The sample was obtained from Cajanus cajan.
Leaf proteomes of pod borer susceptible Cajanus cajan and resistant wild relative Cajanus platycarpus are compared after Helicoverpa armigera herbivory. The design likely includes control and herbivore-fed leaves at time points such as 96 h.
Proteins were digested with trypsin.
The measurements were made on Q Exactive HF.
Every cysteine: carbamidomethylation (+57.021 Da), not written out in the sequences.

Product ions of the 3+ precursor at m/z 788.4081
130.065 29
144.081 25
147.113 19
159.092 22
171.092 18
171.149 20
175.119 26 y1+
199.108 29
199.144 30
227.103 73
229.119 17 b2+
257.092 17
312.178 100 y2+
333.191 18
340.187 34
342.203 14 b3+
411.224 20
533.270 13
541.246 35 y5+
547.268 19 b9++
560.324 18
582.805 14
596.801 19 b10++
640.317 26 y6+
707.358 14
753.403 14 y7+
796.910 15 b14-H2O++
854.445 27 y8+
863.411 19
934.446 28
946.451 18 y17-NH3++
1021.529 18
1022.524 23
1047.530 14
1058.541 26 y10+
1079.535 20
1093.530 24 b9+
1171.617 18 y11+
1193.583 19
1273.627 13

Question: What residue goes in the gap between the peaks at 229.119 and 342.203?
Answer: Observed 113.084, residue mass 113.084, matched to leucine or isoleucine (L/I).

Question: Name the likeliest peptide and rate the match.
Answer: LDLLDDDRHVIGFTIVGGDHR
Conf.: very high, 99%

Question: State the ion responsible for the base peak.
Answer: The peak at m/z 312.178 is y2+: the last 2 residues (HR), charge 1+.

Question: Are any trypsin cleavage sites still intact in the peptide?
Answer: Number missed: 1, directly after R8.

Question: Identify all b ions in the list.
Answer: b2, b3, b9 and b10.

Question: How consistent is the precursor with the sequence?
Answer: The m/z should be 788.4083 in theory, so the error is -0.2 ppm.